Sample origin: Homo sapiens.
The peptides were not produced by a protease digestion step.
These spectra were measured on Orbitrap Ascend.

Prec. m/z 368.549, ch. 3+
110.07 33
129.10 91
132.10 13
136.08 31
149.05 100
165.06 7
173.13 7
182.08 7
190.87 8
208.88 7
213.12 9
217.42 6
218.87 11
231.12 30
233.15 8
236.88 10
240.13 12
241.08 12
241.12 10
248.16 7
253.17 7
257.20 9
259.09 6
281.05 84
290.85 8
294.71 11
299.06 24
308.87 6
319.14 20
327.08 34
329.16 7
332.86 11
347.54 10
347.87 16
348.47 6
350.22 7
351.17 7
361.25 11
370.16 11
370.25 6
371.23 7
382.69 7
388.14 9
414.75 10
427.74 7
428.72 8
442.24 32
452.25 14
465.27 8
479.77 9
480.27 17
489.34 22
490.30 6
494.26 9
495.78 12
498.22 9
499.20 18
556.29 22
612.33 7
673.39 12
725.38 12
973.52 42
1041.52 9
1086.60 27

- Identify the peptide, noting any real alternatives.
  KEEEVKKTL
How sure: confident, 99%

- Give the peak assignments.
  132.10 (y1) | 233.15 (y2) | 240.13 (b2-H2O) | 241.12 (b2-NH3) | 294.71 (y5++) | 350.22 (y6-H2O++) | 361.25 (y3) | 370.16 (b3-NH3) | 414.75 (y7-H2O++) | 427.74 (b7-NH3++) | 489.34 (y4) | 498.22 (b4-H2O) | 499.20 (b4-NH3) | 725.38 (b6-H2O)